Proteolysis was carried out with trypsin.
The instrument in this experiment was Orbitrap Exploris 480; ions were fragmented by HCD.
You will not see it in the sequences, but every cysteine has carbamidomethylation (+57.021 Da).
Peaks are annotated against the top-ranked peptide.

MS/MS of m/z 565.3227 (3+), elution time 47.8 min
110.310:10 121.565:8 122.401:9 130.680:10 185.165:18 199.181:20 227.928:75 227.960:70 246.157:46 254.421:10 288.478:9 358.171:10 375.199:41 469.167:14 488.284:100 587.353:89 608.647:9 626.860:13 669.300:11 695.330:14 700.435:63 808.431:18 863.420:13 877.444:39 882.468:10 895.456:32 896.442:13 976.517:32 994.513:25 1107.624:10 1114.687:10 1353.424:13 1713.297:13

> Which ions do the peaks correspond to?
y2+ 246.157
y3+ 375.199
y4+ 488.284
y5+ 587.353
y6+ 700.435
b6+ 695.330
b7+ 808.431
b8+ 895.456
b9+ 994.513
b10+ 1107.624
y3-NH3+ 358.171
b8-H2O+ 877.444
b9-H2O+ 976.517
a2+ 199.181
int. SEHD 469.167

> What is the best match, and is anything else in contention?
{"LLSEHDLSVLVLEAR": 0.99}

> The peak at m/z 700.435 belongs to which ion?
m/z 700.435, ion y6+, the last 6 residues (LVLEAR), charge 1+.